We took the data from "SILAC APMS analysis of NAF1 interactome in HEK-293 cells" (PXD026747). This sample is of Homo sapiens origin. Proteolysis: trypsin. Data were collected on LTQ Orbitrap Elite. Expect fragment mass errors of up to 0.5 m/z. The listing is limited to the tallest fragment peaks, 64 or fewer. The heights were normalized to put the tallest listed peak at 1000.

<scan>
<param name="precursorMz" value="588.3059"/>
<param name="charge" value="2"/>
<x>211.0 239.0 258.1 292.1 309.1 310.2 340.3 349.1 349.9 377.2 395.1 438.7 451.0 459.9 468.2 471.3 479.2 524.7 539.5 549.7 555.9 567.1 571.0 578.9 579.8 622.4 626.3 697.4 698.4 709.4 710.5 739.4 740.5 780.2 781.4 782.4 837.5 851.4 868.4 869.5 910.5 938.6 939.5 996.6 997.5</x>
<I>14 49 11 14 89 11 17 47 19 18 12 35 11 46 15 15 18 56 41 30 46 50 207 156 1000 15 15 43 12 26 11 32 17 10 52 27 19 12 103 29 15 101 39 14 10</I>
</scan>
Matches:
  TVVHC(cam)LNGGGR(+6) (highly likely)
Residues the ladder does not order: T1-V3, C5-G9, G10-R11
Matched peaks: y8^2+ = 438.7, y7 = 739.4, y7 isotope = 740.5, b9 = 938.6, b9 isotope = 939.5